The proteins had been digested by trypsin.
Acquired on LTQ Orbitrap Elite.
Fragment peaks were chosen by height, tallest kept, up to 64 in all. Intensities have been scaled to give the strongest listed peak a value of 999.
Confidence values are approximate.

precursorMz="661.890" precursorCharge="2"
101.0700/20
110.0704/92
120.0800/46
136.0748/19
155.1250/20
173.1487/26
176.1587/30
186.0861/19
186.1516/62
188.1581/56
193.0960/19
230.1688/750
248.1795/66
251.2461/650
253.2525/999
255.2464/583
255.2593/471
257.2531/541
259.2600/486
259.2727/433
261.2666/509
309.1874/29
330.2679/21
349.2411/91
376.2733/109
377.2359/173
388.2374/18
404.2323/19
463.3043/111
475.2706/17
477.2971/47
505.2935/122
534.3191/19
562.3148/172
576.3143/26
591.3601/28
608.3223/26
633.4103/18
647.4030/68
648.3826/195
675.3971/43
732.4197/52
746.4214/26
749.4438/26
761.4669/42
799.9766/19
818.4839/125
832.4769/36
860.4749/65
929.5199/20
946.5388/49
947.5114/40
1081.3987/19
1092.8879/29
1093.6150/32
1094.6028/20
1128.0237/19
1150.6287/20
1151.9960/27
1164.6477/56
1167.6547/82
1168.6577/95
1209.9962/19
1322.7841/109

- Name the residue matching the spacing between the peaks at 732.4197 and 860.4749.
  With a residue mass of 128.0586, glutamine (Q) matches the gap of 128.0552.

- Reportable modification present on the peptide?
  Yes, it has a TMT 6/10/11-plex tag on the N-terminus and a TMT 6/10/11-plex tag on K8.

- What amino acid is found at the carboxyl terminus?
  The residue is lysine (K).

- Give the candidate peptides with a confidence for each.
  [TMT6plex]-FQGIGQSK[TMT6plex] 0.99

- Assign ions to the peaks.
  immonium Q	101.07
immonium F	120.08
cleaved tag	230.17
a(1)	349.24
y(1)	376.27
b(1)	377.24
y(2)	463.30
a(2)	477.30
b(2)	505.29
a(3)	534.32
b(3)	562.31
y(3)	591.36
a(4)	647.40
y(4)	648.38
b(4)	675.40
b(5)	732.42
y(5)	761.47
y(6)	818.48
a(6)	832.48
b(6)	860.47
y(7)-NH3	929.52
y(7)	946.54
b(7)	947.51
Likely co-fragmented peptide: [TMT6plex]-SSATLGLSK[TMT6plex], 2+, precursor 661.40. Ions: b(2) 404.23, b(3) 475.27, b(4) 576.31, y(4) 633.41, b(6) 746.42